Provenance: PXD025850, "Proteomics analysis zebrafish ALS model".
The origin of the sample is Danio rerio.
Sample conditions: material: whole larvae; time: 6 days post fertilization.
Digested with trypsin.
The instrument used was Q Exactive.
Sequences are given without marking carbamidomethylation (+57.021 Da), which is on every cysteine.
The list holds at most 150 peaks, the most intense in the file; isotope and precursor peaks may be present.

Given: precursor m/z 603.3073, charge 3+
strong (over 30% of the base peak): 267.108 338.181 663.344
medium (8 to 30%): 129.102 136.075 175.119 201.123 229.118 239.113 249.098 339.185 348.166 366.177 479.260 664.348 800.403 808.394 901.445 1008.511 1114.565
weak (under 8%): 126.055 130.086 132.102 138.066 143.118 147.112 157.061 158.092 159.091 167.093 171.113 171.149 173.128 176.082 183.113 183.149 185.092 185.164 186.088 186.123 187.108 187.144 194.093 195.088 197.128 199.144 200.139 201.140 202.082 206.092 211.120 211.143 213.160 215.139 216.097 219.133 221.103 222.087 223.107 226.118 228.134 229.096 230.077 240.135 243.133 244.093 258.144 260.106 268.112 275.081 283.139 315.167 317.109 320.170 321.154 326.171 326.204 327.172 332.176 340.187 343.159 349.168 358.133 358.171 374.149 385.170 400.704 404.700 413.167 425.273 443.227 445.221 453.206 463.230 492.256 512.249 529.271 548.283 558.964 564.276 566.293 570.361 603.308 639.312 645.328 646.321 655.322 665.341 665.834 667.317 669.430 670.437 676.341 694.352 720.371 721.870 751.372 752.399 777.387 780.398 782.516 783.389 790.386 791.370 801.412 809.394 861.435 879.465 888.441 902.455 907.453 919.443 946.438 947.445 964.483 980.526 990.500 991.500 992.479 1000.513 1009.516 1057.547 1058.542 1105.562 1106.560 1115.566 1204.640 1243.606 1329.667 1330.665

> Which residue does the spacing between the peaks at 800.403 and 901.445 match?
That is a gap of 101.042, so it matches threonine (T) (residue mass 101.048).

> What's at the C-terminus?
R, arginine.

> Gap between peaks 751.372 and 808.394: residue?
For a gap of 57.022, the match is glycine (G), with residue mass 57.021.

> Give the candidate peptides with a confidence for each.
HEVISQGGVTHPIDYR, 99%

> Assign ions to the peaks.
338.181 -> y2+, 663.344 -> y5+, 267.108 -> b2+, 239.113 -> a2+, 366.177 -> b3+, 348.166 -> b3-H2O+, 664.348 -> y5+ 13C, 201.123 -> IS internal, 339.185 -> y2+ 13C, 901.445 -> y7+, 175.119 -> y1+, 229.118 -> EV internal, 249.098 -> b2-H2O+, 136.075 -> Y immonium, 800.403 -> y6+, 479.260 -> b4+, 808.394 -> b8+, 1114.565 -> y10+, 1008.511 -> b10+, 185.164 -> VI-CO internal, 326.171 -> PID internal, 990.500 -> b10-H2O+, 566.293 -> b5+, 902.455 -> y7+ 13C, 321.154 -> y2-NH3+, 801.412 -> y6+ 13C, 453.206 -> y3+, 216.097 -> SQ internal, 213.160 -> VI internal, 268.112 -> b2+ 13C, 183.149 -> PI-CO internal, 1115.566 -> y10+ 13C, 463.230 -> HPID internal, 183.113 -> IS-H2O internal, 603.308 -> precursor+++, 186.088 -> QG internal, 1009.516 -> b10+ 13C, 158.092 -> y1-NH3+, 809.394 -> b8+ 13C, 548.283 -> b5-H2O+, 991.500 -> b10-H2O+ 13C, 258.144 -> GVT internal, 780.398 -> a8+, 349.168 -> b3-H2O+ 13C, 1057.547 -> y9+, 646.321 -> y5-NH3+, 320.170 -> y2-H2O+, 790.386 -> b8-H2O+, 173.128 -> IS-CO internal, 645.328 -> y5-H2O+, 694.352 -> b6+, 327.172 -> PID internal 13C, 676.341 -> b6-H2O+, 315.167 -> GGVT internal, 1058.542 -> y9+ 13C, 332.176 -> y5++, 791.370 -> b8-NH3+, 404.700 -> b8++, 1000.513 -> y8+, 240.135 -> b4++, 400.704 -> y6++, 211.143 -> PI internal, 529.271 -> y9++, 751.372 -> b7+, 340.187 -> y2+ 13C2, 721.870 -> y13++

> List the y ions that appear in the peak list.
y1, y2, y3, y5, y6, y7, y8, y9, y10 and y13.